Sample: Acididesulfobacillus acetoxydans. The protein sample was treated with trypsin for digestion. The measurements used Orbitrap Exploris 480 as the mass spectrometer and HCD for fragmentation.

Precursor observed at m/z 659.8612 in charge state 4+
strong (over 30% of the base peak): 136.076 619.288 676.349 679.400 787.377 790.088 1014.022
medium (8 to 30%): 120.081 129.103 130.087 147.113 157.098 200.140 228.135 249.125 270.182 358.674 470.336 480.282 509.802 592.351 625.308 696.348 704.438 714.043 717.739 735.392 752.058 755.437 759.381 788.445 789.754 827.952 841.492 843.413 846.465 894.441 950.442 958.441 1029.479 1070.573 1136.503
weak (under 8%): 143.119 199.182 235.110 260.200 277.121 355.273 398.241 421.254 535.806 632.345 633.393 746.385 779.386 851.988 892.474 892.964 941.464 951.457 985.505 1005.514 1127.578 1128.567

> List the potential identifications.
VGLLNIGGEEGKGNDLTQHAYPLLK (prob. 99%)

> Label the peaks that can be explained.
129.10 [a2], 130.09 [y1-17], 136.08 [imm(Y)], 147.11 [y1], 157.10 [b2], 200.14 [int LN-28], 228.14 [int LN], 235.11 [int AY], 260.20 [y2], 270.18 [b3], 355.27 [y3-18], 398.24 [int GLLN], 421.25 [y7^2], 470.34 [y4], 480.28 [b5-17], 535.81 [y9^2], 592.35 [y10^2], 633.39 [y5], 676.35 [y19^3], 704.44 [y6], 714.04 [y20^3], 735.39 [y13^2], 752.06 [y21^3], 789.75 [y22^3], 790.09 [y22^3 iso1], 827.95 [y15^2], 841.49 [y7], 846.47 [y24^3], 892.47 [y16^2], 985.51 [y18^2], 1005.51 [y19-17^2], 1014.02 [y19^2], 1070.57 [y20^2], 1127.58 [y21^2]
Apparently also in the isolation window: RFEADPAYADFATM(+15.99)MVK (3+), giving 619.29 [b5], 625.31 [y5], 696.35 [y6], 787.38 [b7], 843.41 [y7], 950.44 [b8], 958.44 [y8], 1029.48 [y9], 1136.50 [b10]